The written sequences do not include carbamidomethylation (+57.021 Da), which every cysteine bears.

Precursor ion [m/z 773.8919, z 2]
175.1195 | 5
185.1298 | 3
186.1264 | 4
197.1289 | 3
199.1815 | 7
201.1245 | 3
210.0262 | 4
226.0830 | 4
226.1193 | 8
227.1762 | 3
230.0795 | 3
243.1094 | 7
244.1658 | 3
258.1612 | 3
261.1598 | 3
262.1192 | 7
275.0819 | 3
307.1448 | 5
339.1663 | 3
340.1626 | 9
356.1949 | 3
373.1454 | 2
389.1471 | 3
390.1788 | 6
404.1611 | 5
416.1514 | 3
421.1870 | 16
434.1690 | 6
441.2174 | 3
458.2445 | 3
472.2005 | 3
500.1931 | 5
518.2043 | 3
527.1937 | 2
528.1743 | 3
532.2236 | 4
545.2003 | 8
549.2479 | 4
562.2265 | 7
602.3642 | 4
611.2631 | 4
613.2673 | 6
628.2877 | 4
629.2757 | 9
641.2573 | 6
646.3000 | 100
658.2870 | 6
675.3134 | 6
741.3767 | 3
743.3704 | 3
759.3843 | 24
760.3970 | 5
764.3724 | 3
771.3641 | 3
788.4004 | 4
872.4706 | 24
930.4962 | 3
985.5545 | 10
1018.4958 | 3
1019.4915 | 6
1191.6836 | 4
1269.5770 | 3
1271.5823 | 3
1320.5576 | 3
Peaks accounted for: 199.1815 = int(IL-CO) | 226.1193 = int(PQ) | 227.1762 = int(IL) | 243.1094 = int(NQ) | 262.1192 = int(FN) | 275.0819 = int(NC) | 307.1448 = y2 | 340.1626 = int(PQN) | 356.1949 = int(NQI) | 390.1788 = int(FNQ) | 404.1611 = y3-NH3 | 421.1870 = y3 | 434.1690 = b4 | 500.1931 = int(PQNC) | 532.2236 = y4-NH3 | 545.2003 = b5-NH3 | 549.2479 = y4 | 562.2265 = b5 | 629.2757 = y5-NH3 | 646.3000 = y5 | 658.2870 = b6-NH3 | 675.3134 = b6 | 759.3843 = y6 | 760.3970 = a7 | 771.3641 = b7-NH3 | 788.4004 = b7 | 872.4706 = y7 | 985.5545 = y8
Sequences that fit: {"GDFNQILLPQNCK": 0.99}
Calculated mass: 1545.7610 Da
Precursor error: +5.4 ppm
Cleavages seen: 8 of 12
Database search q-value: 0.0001
Order not fixed by the main ion series: G1-N4, C12-K13

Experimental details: Proteins were digested with trypsin. Fragmented by HCD.